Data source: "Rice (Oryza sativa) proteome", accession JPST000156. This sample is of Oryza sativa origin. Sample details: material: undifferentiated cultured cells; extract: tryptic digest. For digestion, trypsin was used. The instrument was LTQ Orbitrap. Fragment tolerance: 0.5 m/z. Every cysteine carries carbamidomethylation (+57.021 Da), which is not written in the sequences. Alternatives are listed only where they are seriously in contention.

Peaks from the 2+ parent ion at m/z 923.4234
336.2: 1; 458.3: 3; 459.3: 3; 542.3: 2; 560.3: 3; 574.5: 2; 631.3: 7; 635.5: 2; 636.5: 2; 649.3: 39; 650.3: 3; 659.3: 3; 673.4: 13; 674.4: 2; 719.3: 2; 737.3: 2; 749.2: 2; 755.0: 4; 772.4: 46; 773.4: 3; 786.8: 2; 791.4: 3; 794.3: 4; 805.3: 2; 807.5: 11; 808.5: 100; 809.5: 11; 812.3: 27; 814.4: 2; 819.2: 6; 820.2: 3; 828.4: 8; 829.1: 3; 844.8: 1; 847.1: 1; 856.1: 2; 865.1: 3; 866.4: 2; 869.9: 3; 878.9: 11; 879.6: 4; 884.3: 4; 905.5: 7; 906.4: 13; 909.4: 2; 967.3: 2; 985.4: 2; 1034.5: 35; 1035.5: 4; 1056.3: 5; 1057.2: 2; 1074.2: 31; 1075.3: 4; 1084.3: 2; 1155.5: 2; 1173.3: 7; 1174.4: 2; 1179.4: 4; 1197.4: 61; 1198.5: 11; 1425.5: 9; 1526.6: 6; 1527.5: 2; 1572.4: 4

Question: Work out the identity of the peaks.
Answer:
* 649.3 = y6
* 812.3 = y7
* 1074.2 = y9
* 1173.3 = y10
* 673.4 = b6
* 772.4 = b7
* 1034.5 = b9
* 1197.4 = b10
* 1425.5 = b12
* 1526.6 = b13
* 828.4 = b14(2+)
* 878.9 = b15(2+)
* 631.3 = y6-18
* 794.3 = y7-18
* 1056.3 = y9-18
* 1155.5 = y10-18
* 1179.4 = b10-18
* 650.3 = y6+i
* 674.4 = b6+i
* 773.4 = b7+i
* 1035.5 = b9+i
* 1057.2 = y9-18+i
* 1075.3 = y9+i
* 1174.4 = y10+i
* 1198.5 = b10+i
* 1527.5 = b13+i

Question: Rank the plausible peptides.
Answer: LCGKDVVFDYPMTETA
Confidence: 0.99

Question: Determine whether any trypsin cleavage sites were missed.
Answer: 1, after K4.

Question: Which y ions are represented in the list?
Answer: y6, y7, y9 and y10.

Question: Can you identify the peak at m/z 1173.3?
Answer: That's y10 at m/z 1173.3, in other words the last 10 residues (VFDYPMTETA), charge 1+.

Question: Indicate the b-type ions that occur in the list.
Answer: b6, b7, b9, b10, b12, b13, b14 and b15.